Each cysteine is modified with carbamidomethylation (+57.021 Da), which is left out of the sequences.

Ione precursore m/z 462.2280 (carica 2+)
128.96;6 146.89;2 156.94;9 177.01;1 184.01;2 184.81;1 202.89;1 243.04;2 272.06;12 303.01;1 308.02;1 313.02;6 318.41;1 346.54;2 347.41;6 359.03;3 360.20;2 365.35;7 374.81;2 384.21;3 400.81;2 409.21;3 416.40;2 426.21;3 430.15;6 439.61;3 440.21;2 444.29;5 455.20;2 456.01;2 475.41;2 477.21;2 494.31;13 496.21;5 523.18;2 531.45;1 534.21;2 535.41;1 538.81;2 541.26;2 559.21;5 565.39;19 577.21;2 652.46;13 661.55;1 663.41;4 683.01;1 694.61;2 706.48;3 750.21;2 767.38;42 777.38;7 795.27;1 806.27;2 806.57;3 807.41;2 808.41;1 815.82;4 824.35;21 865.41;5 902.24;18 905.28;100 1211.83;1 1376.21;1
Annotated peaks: y1 at 146.89, y3 at 365.35, y4 at 494.31, y5 at 565.39, y6 at 652.46, y7 at 767.38, y7^2 at 384.21, y8 at 824.35, b2 at 156.94, b3 at 272.06, b4 at 359.03, b5 at 430.15, b6 at 559.21, b7 at 706.48, b8 at 777.38, y8-H2O at 806.57, b6-H2O at 541.26
Best hit: VGDSAEFAK
How sure: confident
Alternative assignments: n/a
Mods: none | Theoretical neutral mass: 922.4396 Da | Mass error: +2.0 ppm | Cleavages seen: 8 of 8 | Organism: Desulfonema magnum | Order not shown by the fragments: none

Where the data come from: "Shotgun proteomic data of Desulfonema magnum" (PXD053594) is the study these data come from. The sample under study is from Desulfonema magnum str. Montpellier. Cell pellets lysed in urea/thiourea buffer, reduced, alkylated, in-solution trypsin digest (1 µg); nanoLC trap-column with 25 cm C18 column, 240 min gradient; captive spray ESI, amaZon speed ETD ion trap, positive mode, top-20 MS/MS. The enzyme used for digestion was trypsin. The instrument was Bruker Daltonics amaZon series. Low-resolution MS/MS; allow 0.5 m/z on fragment masses.